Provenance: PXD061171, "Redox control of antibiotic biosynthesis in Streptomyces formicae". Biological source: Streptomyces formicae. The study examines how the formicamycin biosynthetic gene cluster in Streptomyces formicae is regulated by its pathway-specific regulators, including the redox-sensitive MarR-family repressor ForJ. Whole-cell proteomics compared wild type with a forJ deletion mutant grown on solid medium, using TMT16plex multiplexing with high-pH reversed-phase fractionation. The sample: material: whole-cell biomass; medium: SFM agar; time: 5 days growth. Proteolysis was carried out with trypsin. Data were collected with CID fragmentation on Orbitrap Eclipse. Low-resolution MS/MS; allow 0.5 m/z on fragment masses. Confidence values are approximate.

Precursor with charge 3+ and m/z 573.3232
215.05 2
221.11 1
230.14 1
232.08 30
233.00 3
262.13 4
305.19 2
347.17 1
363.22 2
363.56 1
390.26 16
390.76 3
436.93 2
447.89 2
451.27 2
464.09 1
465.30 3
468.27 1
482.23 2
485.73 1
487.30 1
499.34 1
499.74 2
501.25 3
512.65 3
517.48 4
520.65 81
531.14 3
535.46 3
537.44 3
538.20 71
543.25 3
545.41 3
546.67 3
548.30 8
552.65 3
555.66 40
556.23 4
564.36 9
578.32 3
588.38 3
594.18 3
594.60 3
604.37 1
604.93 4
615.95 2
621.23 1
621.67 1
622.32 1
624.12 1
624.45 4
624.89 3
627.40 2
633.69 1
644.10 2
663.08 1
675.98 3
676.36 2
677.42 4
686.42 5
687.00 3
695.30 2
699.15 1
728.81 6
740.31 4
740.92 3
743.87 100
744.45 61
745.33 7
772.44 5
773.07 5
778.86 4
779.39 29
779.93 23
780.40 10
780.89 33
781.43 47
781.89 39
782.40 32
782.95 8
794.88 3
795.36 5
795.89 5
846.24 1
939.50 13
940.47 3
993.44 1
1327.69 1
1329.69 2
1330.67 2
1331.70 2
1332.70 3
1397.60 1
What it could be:
1) (tmtpro)-C(cam)IVFDK(tmtpro)DGR (0.99)
Modifications: a TMTpro tag on the N-terminus, carbamidomethylation on C1 and a TMTpro tag on K6
Chemical formula: C63[13C]14H126N16[15N]4O21S
Precursor error: -0.0 ppm
Intensity explained: 25%
Bond coverage: 7 of 8
From protein: Glycerol kinase (glpK, A0A291Q433)
Position in protein: 23-31
Precursor neutral mass: 1716.948 Da
Residues whose order the peaks leave open: F4-D5
Fragment ions: 215.05 = y_2-17 | 232.08 = y_2 | 390.26 = y_4^2 | 465.30 = b_1 | 578.32 = b_2 | 677.42 = b_3 | 686.42 = b_6^2 | 743.87 = b_7^2 | 772.44 = b_8^2 | 779.39 = y_4 | 939.50 = b_5 | 940.47 = b_5 iso1